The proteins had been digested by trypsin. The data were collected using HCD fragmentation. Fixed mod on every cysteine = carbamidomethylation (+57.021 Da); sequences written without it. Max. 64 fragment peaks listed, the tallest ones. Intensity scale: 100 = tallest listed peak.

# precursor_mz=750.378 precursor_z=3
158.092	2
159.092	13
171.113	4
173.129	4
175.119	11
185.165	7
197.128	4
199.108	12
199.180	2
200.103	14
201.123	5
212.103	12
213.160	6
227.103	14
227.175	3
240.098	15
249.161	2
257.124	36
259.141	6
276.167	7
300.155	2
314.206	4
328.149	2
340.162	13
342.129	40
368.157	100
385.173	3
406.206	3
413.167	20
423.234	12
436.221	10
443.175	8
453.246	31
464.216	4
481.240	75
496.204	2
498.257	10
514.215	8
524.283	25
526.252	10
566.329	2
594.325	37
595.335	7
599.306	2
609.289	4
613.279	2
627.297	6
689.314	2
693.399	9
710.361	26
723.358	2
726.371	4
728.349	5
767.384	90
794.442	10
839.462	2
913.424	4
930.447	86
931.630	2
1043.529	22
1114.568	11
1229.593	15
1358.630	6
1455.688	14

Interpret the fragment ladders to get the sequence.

In neutral form, the 3+ precursor at m/z 750.378 has a mass of 2248.112 Da.

From the C-terminus, the y series, with water plus one proton (19.018) as its origin:
y1 175.119: +156.101 = R
y2 276.167: +101.048 = T
y3 423.234: +147.067 = F
y4 524.283: +101.049 = T
y5 710.361: +186.078 = W
y6 767.384: +57.023 = G
y7 930.447: +163.063 = Y
y8 1043.529: +113.082 = L/I
y9 1114.568: +71.039 = A
y10 1229.593: +115.025 = D
y11 1358.630: +129.037 = E
y12 1455.688: +97.058 = P
Taking the last y ion from MH+ leaves 793.43 = a gap that this step does not resolve

b series | from N-terminus | start H+ (1.007):
b 240.098: +239.091 = a gap that this step does not resolve
b 368.157: +128.059 = Q
b 481.240: +113.083 = L/I
b 594.325: +113.085 = L/I
b 693.399: +99.074 = V
b 794.442: +101.043 = T

Reading, N- to C-terminus: <239.091>QLLVTPEDALYGWTFTR (unresolved stretches are given as masses). L stands for leucine or isoleucine, which have the same mass.

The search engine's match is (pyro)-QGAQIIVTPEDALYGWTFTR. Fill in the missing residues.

(pyro)-QGA weighs 239.091, for the gap of 239.091.
Peptide mass: 2248.116 Da (calculated).

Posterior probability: 0.99
Ion assignments:
* 175.12 = y1
* 276.17 = y2
* 423.23 = y3
* 524.28 = y4
* 710.36 = y5
* 767.38 = y6
* 930.45 = y7
* 1043.53 = y8
* 1114.57 = y9
* 1229.59 = y10
* 1358.63 = y11
* 1455.69 = y12
* 728.35 = y12++
* 240.10 = b3
* 368.16 = b4
* 481.24 = b5
* 594.33 = b6
* 693.40 = b7
* 794.44 = b8
* 158.09 = y1-NH3
* 259.14 = y2-NH3
* 406.21 = y3-NH3
* 913.42 = y7-NH3
* 464.22 = b5-NH3
* 212.10 = a3
* 340.16 = a4
* 453.25 = a5
* 566.33 = a6
* 171.11 = internal TP-CO
* 173.13 = internal VT-CO
* 185.17 = internal IV-CO
* 199.11 = internal TP
* 199.18 = internal II-CO
* 200.10 = internal AQ
* 201.12 = internal VT
* 213.16 = internal IV
* 227.10 = internal PE
* 227.18 = internal II
* 257.12 = internal GAQ
* 300.16 = internal DAL
* 314.21 = internal IVT
* 328.15 = internal TPE
* 342.13 = internal PED
* 413.17 = internal PEDA
* 443.18 = internal TPED
* 526.25 = internal PEDAL
* 689.31 = internal PEDALY
* 159.09 = imm(W)